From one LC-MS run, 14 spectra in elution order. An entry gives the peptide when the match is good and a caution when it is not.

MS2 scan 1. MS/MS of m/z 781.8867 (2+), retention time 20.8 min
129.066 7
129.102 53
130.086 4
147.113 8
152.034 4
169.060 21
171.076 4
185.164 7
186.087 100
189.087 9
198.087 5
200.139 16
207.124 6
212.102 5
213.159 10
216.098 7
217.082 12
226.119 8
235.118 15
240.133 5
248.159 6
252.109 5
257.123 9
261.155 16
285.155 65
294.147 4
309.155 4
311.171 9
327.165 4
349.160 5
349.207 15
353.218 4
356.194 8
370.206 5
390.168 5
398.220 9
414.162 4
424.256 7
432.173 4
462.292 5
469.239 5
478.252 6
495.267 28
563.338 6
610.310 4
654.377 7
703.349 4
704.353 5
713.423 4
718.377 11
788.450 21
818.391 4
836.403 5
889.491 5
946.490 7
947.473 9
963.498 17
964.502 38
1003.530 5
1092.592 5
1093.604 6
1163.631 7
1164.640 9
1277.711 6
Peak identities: y1 +K = 147.113 | y2 +T = 248.159 | y3 +T = 349.207 | y4 +I = 462.292 | y5 +T = 563.338 | y7 +PQ = 788.450 | y8 +T = 889.491 | y9 +N = 1003.530 | b2 +SE = 217.082 | b4 +NT = 432.173 | y1-18 = 129.102 | y1-17 = 130.086 | b4-18 = 414.162 | a2 = 189.087
Peptide matches:
- SENTQNTPQTITTK (0.90)
Modifications: none
Error: +0.3 ppm
Bond coverage: 10 of 13
Measured neutral mass: 1561.759 Da

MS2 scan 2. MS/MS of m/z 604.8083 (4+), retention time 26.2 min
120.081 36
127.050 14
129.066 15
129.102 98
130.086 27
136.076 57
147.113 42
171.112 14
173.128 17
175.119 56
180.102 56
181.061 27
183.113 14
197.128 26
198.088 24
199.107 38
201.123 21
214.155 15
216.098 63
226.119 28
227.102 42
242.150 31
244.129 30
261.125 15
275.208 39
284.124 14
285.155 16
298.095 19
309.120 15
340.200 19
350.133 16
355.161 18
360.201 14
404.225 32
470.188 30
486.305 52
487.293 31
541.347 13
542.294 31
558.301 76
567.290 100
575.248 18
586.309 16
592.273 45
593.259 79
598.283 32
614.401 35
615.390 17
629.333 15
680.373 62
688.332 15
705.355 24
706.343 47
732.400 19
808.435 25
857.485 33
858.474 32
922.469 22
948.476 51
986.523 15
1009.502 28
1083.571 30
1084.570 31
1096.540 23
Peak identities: y1 +K = 147.113 | y2 +K = 275.208 | y4 +PN = 486.305 | y5 +K = 614.401 | y8 +GAD = 857.485 | y9 +E = 986.523 | y10 +P = 1083.571 | y10(2+) = 542.294 | b2 +KN[+0.9840] = 244.129 | b5 +EGY = 593.259 | b6 +L = 706.343 | y1-18 = 129.102 | y1-17 = 130.086 | b2-18 = 226.119 | b2-17 = 227.102 | b3-18 = 355.161 | b5-18 = 575.248 | b6-18 = 688.332 | int. PEG = 284.124 | int. LGN = 285.155 | int. KPN = 340.200 | int. EGY = 350.133 | int. PEGAD = 470.188 | int. PEGADK = 598.283 | Imm-Y = 136.076 | y10 isotope = 1084.570
Peptide matches:
- KN[+0.9840]EGYLQSQLGNPEGADKPNKK (0.55)
- KNEGYLQSQLGN[+0.9840]PEGADKPNKK (0.25)
- none of these (0.20)
Positional isomers that this scan does not fully resolve.
Measured neutral mass: 2415.204 Da

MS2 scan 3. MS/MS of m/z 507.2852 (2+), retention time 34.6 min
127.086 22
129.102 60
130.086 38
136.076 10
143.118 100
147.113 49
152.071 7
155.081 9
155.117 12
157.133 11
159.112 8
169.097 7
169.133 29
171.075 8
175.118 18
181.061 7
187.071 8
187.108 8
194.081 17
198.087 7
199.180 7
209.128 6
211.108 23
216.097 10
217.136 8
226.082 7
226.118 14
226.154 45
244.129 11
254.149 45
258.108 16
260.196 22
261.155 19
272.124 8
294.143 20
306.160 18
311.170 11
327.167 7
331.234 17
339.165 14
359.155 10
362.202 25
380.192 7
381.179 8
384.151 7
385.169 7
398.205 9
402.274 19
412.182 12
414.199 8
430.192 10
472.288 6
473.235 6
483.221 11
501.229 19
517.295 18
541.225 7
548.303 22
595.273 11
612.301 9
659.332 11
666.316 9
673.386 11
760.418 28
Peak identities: y1 +K = 147.113 | y2 +I = 260.196 | y3 +A = 331.234 | y4 +A = 402.274 | y5 +D = 517.295 | y7 +GV = 673.386 | y8 +S = 760.418 | b2 +[+26.0157]-VQ = 254.149 | b4 +SG = 398.205 | b6 +VD = 612.301 | y1-18 = 129.102 | y1-17 = 130.086 | b4-18 = 380.192 | b4-17 = 381.179 | b6-17 = 595.273 | a2 = 226.154 | int. SGV-18 = 226.118 | int. SGV = 244.129 | int. DAA = 258.108 | int. GVD = 272.124 | int. SGVD = 359.155
Peptide matches:
- [+26.0157]-VQSGVDAAIK (0.90)
Modifications: an acetaldehyde adduct on the N-terminus
Error: +0.5 ppm
Bond coverage: 8 of 9
Measured neutral mass: 1012.556 Da

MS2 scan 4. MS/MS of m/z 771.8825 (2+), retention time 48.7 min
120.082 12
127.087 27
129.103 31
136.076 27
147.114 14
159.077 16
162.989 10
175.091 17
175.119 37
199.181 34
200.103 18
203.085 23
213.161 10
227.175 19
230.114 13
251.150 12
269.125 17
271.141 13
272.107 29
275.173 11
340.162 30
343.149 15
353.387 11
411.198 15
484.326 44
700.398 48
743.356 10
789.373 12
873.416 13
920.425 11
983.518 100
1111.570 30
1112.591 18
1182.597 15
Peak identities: y1 +R = 175.119 | y4 +PLV = 484.326 | y6 +SE = 700.398 | y9 +PAD = 983.518 | y11 +GA = 1111.570 | b2 +AM = 203.085 | b3-18 = 272.107 | a2 = 175.091 | int. SA = 159.077 | int. AAG = 200.103 | int. LV = 213.161 | int. SAA = 230.114 | int. AAGA = 271.141
Peptide matches:
- AMSAAGAPADSEPLVR (0.90)
Modifications: none
Error: -0.2 ppm
Bond coverage: 6 of 15
Measured neutral mass: 1541.750 Da

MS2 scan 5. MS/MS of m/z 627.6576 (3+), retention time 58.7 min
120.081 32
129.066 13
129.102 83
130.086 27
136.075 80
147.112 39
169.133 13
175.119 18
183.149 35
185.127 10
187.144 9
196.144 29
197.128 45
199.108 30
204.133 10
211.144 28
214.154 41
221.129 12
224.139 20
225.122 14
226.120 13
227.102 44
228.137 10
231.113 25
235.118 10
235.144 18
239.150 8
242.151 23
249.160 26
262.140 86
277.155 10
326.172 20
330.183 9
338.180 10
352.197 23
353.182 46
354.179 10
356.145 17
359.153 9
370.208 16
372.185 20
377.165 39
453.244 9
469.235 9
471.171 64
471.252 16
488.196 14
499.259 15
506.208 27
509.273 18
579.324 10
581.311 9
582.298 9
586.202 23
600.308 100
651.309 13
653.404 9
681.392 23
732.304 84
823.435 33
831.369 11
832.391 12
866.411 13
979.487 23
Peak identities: y1 +K = 147.112 | y2 +D = 262.140 | y3 +N[+0.9840] = 377.165 | y4 +E = 506.208 | y6 +PE = 732.304 | y7 +V = 831.369 | b2 +QL = 242.151 | b3 +Q = 370.208 | y1-18 = 129.102 | y1-17 = 130.086 | y3-18 = 359.153 | y4-18 = 488.196 | b2-18 = 224.139 | b2-17 = 225.122 | b3-18 = 352.197 | b3-17 = 353.182 | b5-17 = 509.273 | b6-18 = 579.324 | b8-17 = 823.435 | a2 = 214.154 | int. DPL = 326.172 | int. PEE = 356.145 | int. GAKD = 372.185 | int. PEEN[+0.9840] = 471.171 | int. PEEN[+0.9840]D = 586.202
Peptide matches:
- QLQVGAKDPLVPEEN[+0.9840]DK (0.99)
Modifications: deamidation on N15
Error: -0.9 ppm
Bond coverage: 8 of 16
Measured neutral mass: 1879.951 Da

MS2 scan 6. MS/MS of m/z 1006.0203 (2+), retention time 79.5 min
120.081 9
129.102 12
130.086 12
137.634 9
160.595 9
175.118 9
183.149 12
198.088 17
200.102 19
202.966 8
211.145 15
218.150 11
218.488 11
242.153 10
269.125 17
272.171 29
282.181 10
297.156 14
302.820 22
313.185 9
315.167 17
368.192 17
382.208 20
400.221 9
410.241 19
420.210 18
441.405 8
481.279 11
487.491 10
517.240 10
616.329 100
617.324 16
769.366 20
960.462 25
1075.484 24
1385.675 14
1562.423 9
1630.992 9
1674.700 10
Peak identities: y2 +AK = 218.150 | y4 +SD = 420.210 | y6 +PV = 616.329 | y10 = 960.462 | y11 +N[+0.9840] = 1075.484 | b3 +IAQ = 313.185 | b4 +S = 400.221 | y1-18 = 129.102 | y1-17 = 130.086 | y3-18 = 315.167 | b4-18 = 382.208 | b5-18 = 481.279 | int. PL-28 = 183.149 | int. AQ = 200.102 | int. PL = 211.145 | int. APL = 282.181
Peptide matches:
- IAQSVGAPLVN[+0.9840]GTADPVSDAK (0.90)
Modifications: deamidation on N11
Error: -0.4 ppm
Bond coverage: 7 of 20
Measured neutral mass: 2010.026 Da

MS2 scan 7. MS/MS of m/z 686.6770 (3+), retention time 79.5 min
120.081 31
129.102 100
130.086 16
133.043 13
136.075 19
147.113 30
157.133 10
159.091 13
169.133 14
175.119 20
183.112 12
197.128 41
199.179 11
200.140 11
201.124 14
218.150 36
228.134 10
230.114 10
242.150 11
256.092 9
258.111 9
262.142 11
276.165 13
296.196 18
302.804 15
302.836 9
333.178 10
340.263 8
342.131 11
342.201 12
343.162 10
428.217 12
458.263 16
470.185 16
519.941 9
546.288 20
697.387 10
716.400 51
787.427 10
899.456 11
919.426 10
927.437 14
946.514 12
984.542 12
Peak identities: y1 +K = 147.113 | y2 +A = 218.150 | y3 +N[+0.9840] = 333.178 | y6 +GVG = 546.288 | y9 +C[+57.0215]NV = 919.426 | b4 = 458.263 | b8 = 927.437 | y1-18 = 129.102 | y1-17 = 130.086 | y2-18 = 200.140 | y2-17 = 201.124 | int. PDE = 342.131 | int. VGN[+0.9840]A = 343.162 | int. PDEQ = 470.185 | Imm-C(cam) = 133.043
Peptide matches:
- DTKIPDEQIVC[+57.0215]NVGVGN[+0.9840]AK (0.90)
Modifications: carbamidomethylation on C11 and deamidation on N17
Error: -0.4 ppm
Bond coverage: 7 of 18
Measured neutral mass: 2057.009 Da

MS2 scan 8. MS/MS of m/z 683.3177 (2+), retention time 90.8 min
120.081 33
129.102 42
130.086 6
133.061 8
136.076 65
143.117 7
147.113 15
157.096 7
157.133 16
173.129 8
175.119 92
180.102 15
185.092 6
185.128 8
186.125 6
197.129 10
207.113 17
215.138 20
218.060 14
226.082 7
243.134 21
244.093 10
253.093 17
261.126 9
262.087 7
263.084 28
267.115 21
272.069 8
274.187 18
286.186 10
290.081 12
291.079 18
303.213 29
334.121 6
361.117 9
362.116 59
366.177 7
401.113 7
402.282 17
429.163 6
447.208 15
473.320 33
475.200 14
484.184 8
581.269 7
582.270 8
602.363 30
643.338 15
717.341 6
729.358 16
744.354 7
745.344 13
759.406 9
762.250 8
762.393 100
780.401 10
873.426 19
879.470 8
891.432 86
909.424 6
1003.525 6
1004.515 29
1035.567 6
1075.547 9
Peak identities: y1 +R = 175.119 | y2 +K = 303.213 | y3 +V = 402.282 | y4 +A = 473.320 | y5 +E = 602.363 | y6 +C[+57.0215] = 762.393 | y7 +E = 891.432 | y8 +L = 1004.515 | y9 +A = 1075.547 | b2 +C[+39.9949]F = 291.079 | b3 +A = 362.116 | b4 +L = 475.200 | y2-17 = 286.186 | y7-18 = 873.426 | a2 = 263.084 | a3 = 334.121 | a4 = 447.208 | int. AL-28 = 157.133 | int. AL = 185.128 | int. LE-28 = 215.138 | int. LE = 243.134 | int. EC[+57.0215]-28 = 262.087 | int. EC[+57.0215]-18 = 272.069 | int. EC[+57.0215] = 290.081 | int. C[+57.0215]EA = 361.117 | Imm-F = 120.081
Peptide matches:
- C[+39.9949]FALEC[+57.0215]EAVKR (0.75)
- none of these (0.25)
Measured neutral mass: 1364.621 Da

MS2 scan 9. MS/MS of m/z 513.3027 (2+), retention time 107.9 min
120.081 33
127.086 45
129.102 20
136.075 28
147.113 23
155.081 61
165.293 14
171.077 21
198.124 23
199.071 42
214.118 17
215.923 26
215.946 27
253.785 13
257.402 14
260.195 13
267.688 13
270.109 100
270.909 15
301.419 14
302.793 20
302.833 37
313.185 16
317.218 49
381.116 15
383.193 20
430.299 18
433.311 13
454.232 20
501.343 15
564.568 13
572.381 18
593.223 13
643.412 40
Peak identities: y1 +K = 147.113 | y2 +L = 260.195 | y3 +G = 317.218 | y4 +I = 430.299 | y5 +A = 501.343 | y6 +A = 572.381 | y7 +A = 643.412 | b2 +[+26.0157]-AG = 155.081 | b3 +D = 270.109 | b4 +I = 383.193 | b5 +A = 454.232 | y1-18 = 129.102 | a2 = 127.086 | int. AAA = 214.118 | int. AAIG = 313.185
Peptide matches:
- [+26.0157]-AGDIAAAIGLK (0.85)
- none of these (0.15)
Modifications: an acetaldehyde adduct on the N-terminus
Error: -0.8 ppm
Bond coverage: 9 of 10
Measured neutral mass: 1024.591 Da

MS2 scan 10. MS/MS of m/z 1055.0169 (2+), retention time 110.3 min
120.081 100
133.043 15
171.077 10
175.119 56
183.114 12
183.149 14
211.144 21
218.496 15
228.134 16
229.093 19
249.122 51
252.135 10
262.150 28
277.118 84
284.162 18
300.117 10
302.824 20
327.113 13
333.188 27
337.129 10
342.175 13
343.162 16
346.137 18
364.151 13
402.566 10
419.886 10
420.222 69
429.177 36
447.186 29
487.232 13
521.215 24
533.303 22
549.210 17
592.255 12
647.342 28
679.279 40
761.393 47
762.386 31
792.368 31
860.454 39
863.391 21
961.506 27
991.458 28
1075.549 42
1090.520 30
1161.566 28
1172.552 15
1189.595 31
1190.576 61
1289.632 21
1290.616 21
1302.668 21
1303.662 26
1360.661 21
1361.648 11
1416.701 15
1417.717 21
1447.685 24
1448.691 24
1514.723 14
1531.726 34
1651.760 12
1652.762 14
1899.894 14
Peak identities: y1 +R = 175.119 | y2 +S = 262.150 | y3 +A = 333.188 | y4 +S = 420.222 | y5 +L = 533.303 | y6 +N = 647.342 | y7 +N = 761.393 | y8 +V = 860.454 | y9 +T = 961.506 | y10 +N = 1075.549 | y11 +N[+0.9840] = 1190.576 | y12 +L = 1303.662 | y13 +N = 1417.717 | y14 +N = 1531.726 | b2 +FE = 277.118 | b3 +S = 364.151 | y11-18 = 1172.552 | y14-17 = 1514.723 | b3-18 = 346.137 | b4-18 = 447.186 | a2 = 249.122 | int. IN = 228.134 | int. NN = 229.093 | int. INN = 342.175 | int. NLN[+0.9840] = 343.162 | Imm-F = 120.081
Peptide matches:
- FESTINNLN[+0.9840]NTVNNLSASR (0.85)
- FESTINN[+0.9840]LNNTVNNLSASR (0.10)
- FESTIN[+0.9840]NLNNTVNNLSASR (0.05)
Positional isomers that this scan does not fully resolve.
Modifications: deamidation on N9
Error: +2.8 ppm
Bond coverage: 16 of 18
Measured neutral mass: 2108.019 Da

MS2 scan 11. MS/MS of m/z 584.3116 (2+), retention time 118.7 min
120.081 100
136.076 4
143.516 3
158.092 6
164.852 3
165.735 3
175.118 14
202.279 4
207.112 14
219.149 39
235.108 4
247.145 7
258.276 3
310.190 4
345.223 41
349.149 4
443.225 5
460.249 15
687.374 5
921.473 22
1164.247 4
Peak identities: y1 +R = 175.118 | y3 +GL = 345.223 | y4 +N[+0.9840] = 460.249 | y6 +NI = 687.374 | y8 +SF = 921.473 | b2 +FV = 247.145 | y1-17 = 158.092 | y4-17 = 443.225 | a2 = 219.149 | int. SF-28 = 207.112 | int. SF = 235.108 | int. SFN = 349.149 | Imm-F = 120.081
Peptide matches:
- FVSFNIN[+0.9840]GLR (0.99)
Modifications: deamidation on N7
Error: +0.2 ppm
Bond coverage: 5 of 9
Measured neutral mass: 1166.609 Da

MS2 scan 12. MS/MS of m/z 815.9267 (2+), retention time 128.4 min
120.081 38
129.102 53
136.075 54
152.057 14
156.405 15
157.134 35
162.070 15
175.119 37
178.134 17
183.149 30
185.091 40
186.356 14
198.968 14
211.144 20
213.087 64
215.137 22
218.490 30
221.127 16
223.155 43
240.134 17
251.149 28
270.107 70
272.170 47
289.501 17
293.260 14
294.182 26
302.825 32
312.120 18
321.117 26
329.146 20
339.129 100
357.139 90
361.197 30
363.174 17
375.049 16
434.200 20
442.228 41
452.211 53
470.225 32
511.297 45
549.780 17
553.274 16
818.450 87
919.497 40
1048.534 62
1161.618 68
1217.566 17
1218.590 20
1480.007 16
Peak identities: y1 +R = 175.119 | y7 = 818.450 | y8 +T = 919.497 | y9 +E = 1048.534 | y10 +I = 1161.618 | b2 +PD = 213.087 | b3 +G = 270.107 | b4 +S = 357.139 | b5 +I = 470.225 | b4-18 = 339.129 | b5-18 = 452.211 | a2 = 185.091 | a4 = 329.146 | a5 = 442.228 | int. PI-28 = 183.149 | int. PI = 211.144 | int. IT = 215.137 | int. TANF = 434.200 | Imm-F = 120.081
Peptide matches:
- PDGSIIETPITANFR (0.99)
Modifications: none
Error: +1.6 ppm
Bond coverage: 8 of 14
Measured neutral mass: 1629.839 Da

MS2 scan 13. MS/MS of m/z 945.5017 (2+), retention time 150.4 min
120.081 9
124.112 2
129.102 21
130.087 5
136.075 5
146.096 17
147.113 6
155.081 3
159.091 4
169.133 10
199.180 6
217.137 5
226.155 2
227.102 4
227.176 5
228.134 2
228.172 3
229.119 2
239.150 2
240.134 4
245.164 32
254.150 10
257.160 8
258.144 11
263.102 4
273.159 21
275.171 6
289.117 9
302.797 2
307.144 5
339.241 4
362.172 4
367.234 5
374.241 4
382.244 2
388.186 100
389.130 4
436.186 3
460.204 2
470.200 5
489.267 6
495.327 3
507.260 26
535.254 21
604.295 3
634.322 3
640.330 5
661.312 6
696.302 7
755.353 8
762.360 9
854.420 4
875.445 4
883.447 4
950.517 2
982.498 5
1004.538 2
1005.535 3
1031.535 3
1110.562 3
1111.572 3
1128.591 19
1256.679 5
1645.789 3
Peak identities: y1 +K = 147.113 | y2 +Q = 275.171 | y3 +V = 374.241 | y4 +D = 489.267 | y5 +D = 604.295 | y6 +G = 661.312 | y7 +T = 762.360 | y8 +I = 875.445 | y10 +GV = 1031.535 | y11 +P = 1128.591 | y12 +K = 1256.679 | b2 +[+26.0157]-VF = 273.159 | b3 +D = 388.186 | b4 +F = 535.254 | b5 +V = 634.322 | y1-18 = 129.102 | y1-17 = 130.087 | y2-18 = 257.160 | y2-17 = 258.144 | y10-18(2+) = 507.260 | y11-17 = 1111.572 | a2 = 245.164 | int. PG = 155.081 | int. KP = 226.155 | int. VQ = 228.134 | int. VK = 228.172 | int. PGV = 254.150 | int. FD = 263.102 | int. DFV = 362.172 | int. PGVI = 367.234 | int. VKPG = 382.244 | int. TGDD = 389.130 | Imm-F = 120.081
Peptide matches:
- [+26.0157]-VFDFVKPGVITGDDVQK (0.90)
Modifications: an acetaldehyde adduct on the N-terminus
Error: -2.4 ppm
Bond coverage: 14 of 16
Measured neutral mass: 1888.989 Da

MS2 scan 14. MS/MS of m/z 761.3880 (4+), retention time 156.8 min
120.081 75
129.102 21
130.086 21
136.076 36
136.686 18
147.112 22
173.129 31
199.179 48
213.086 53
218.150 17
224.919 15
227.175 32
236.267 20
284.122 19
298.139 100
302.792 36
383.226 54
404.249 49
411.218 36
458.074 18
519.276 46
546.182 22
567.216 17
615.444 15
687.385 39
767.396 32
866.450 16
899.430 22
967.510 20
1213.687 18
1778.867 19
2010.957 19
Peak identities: y1 +K = 147.112 | y4 +GLS = 404.249 | y5 +N[+0.9840] = 519.276 | y7 +TF = 767.396 | y8 +V = 866.450 | y9 +T = 967.510 | b2 +IL = 227.175 | b25(3+) = 899.430 | y1-18 = 129.102 | y1-17 = 130.086 | a2 = 199.179 | int. PD = 213.086 | int. APD = 284.122 | Imm-F = 120.081 | Imm-Y = 136.076
Peptide matches:
- ILYDDAQHHSIAAMAPDLLTVTFN[+0.9840]GLSK (0.90)
Modifications: deamidation on N24
Error: +2.0 ppm
Bond coverage: 8 of 27
Measured neutral mass: 3041.523 Da

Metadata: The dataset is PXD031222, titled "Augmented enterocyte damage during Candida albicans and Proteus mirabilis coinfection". Species in the dataset: Candida albicans and Proteus mirabilis HI4320. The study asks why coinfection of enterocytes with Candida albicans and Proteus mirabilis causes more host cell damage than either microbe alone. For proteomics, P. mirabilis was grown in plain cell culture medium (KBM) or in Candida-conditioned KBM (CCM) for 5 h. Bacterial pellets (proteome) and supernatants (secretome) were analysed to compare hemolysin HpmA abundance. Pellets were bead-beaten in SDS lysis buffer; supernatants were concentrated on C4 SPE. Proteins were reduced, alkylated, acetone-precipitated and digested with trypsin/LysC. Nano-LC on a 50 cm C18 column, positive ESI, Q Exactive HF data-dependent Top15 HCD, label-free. Recorded for this sample: strain: HI4320; medium: KBM cell culture medium; treatment: none (unconditioned medium); time: 5 h. The digest was prepared with trypsin. The instrument in this experiment was Q Exactive HF.